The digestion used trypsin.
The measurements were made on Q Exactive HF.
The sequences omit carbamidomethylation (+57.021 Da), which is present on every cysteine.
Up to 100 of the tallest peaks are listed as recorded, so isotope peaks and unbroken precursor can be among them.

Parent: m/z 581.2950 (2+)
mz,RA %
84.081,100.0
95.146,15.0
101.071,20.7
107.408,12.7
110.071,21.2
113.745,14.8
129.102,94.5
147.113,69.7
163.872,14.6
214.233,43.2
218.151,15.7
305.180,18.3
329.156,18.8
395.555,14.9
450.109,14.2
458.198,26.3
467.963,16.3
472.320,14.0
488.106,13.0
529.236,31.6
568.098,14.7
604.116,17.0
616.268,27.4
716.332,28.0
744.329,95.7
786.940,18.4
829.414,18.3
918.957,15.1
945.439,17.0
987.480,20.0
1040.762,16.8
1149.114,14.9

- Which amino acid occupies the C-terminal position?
  Lysine, written K.

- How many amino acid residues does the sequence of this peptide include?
  It contains 11 residues.

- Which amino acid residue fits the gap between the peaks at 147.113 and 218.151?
  They sit 71.038 apart, and that matches alanine (A) (residue mass 71.037).

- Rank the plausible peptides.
  RGDEASQLSAK
Confidence in the match: 99%

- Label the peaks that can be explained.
  84.081  K-NH3 immonium
744.329  b7
129.102  y1-H2O
147.113  y1
529.236  b5
716.332  a7
616.268  b6
458.198  b4
101.071  Q immonium
987.480  y10-H2O
329.156  b3
305.180  y3
218.151  y2

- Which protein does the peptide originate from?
  Actin patches distal protein 1 (APD1, P38281), residues 11 to 21.

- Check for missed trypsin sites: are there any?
  missed=1; after R1.